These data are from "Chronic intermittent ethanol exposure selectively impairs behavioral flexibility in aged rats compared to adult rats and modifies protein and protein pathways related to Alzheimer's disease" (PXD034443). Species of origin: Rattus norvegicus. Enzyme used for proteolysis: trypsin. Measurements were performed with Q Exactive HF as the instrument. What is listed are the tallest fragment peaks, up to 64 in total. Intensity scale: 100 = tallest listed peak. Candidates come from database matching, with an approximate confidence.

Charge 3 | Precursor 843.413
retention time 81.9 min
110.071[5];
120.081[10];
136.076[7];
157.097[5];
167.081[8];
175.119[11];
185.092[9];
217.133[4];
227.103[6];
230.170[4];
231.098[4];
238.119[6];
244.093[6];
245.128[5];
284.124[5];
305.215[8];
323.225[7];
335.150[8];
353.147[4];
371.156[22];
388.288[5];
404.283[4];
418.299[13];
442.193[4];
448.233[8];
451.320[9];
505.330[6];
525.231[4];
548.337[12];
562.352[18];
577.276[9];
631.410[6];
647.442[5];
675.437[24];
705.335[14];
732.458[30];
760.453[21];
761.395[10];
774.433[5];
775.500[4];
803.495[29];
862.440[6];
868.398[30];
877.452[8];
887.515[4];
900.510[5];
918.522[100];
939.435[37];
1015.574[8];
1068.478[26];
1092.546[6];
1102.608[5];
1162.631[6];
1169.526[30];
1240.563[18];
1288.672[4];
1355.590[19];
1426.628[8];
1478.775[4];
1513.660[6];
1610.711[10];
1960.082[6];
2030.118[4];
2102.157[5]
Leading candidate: (+304.21)-LSGLGADPSADATEAYQELC(+57.02)R
Estimated probability: 99%
Theoretical neutral mass: 2527.2185 Da
Share of listed intensity explained: 76%
Cleavages seen: 20 of 20
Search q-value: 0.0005
Precursor neutral mass: 2527.217 Da
Order taken from the database: none
Ions assigned:
110.071[5] (?);
120.081[10] (?);
136.076[7] (immonium Y);
157.097[5] (int. PS-CO);
167.081[8] (int. PS-H2O);
175.119[11] (y1);
185.092[9] (int. PS);
217.133[4] (?);
227.103[6] (?);
230.170[4] (?);
231.098[4] (int. TE);
238.119[6] (?);
244.093[6] (int. GAD);
245.128[5] (?);
284.124[5] (int. ADP);
305.215[8] (cleaved tag);
323.225[7] (?);
335.150[8] (y2);
353.147[4] (?);
371.156[22] (int. ADPS);
388.288[5] (?);
404.283[4] (?);
418.299[13] (b1);
442.193[4] (int. PSADA);
448.233[8] (y3);
451.320[9] (?);
505.330[6] (b2);
525.231[4] (?);
548.337[12] (?);
562.352[18] (b3);
577.276[9] (y4);
631.410[6] (?);
647.442[5] (a4);
675.437[24] (b4);
705.335[14] (y5);
732.458[30] (b5);
760.453[21] (?);
761.395[10] (?);
774.433[5] (?);
775.500[4] (a6);
803.495[29] (b6);
862.440[6] (?);
868.398[30] (y6);
877.452[8] (?);
887.515[4] (?);
900.510[5] (b7-H2O);
918.522[100] (b7);
939.435[37] (y7);
1015.574[8] (b8);
1068.478[26] (y8);
1092.546[6] (?);
1102.608[5] (b9);
1162.631[6] (?);
1169.526[30] (y9);
1240.563[18] (y10);
1288.672[4] (b11);
1355.590[19] (y11);
1426.628[8] (y12);
1478.775[4] (?);
1513.660[6] (y13);
1610.711[10] (y14);
1960.082[6] (?);
2030.118[4] (?);
2102.157[5] (?)